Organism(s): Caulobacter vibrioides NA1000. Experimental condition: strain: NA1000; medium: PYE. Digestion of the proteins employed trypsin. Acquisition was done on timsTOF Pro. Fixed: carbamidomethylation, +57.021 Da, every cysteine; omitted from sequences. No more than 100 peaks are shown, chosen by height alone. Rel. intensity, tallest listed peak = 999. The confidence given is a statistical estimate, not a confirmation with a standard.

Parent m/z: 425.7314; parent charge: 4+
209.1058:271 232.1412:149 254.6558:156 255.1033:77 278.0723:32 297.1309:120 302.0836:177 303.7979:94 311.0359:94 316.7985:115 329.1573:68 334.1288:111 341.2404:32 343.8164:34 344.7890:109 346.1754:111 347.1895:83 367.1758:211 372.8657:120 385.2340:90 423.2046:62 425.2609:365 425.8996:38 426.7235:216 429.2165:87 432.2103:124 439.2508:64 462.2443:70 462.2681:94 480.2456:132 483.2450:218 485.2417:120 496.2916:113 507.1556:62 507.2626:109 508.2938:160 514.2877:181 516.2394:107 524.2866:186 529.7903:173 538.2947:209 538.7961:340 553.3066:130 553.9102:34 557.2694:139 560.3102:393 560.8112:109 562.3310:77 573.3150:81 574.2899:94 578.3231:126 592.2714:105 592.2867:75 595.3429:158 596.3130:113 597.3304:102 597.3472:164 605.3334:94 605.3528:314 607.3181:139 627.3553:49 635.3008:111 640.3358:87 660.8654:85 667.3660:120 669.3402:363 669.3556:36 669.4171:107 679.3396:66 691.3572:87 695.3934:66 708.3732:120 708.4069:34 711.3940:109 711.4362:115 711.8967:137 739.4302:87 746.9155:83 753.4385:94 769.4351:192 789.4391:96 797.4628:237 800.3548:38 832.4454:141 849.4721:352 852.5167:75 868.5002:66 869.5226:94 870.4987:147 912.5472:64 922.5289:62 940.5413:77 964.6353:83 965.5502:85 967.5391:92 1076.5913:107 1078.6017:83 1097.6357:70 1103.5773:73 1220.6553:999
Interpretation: HAASLTGGRPGVLHGNR, 99%
Calculated mass: 1698.9026 Da
Precursor mass error: -3.6 ppm
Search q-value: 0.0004
Protein match: Tryptophan synthase beta chain (trpB, P12290)
Precursor neutral mass: 1698.896 Da
Explained peaks:
| m/z | ion |
|---|---|
| 209.1058 | b2 |
| 329.1573 | y3-NH3 |
| 367.1758 | b4 |
| 462.2443 | b5-H2O |
| 483.2450 | y4 |
| 560.3102 | y11²⁺ |
| 560.8112 | y11²⁺ iso1 |
| 667.3660 | y13²⁺ |
| 669.3556 | b14-NH3²⁺ |
| 695.3934 | y6 |
| 832.4454 | y8-NH3 |
| 849.4721 | y8 |
| 1220.6553 | y12 |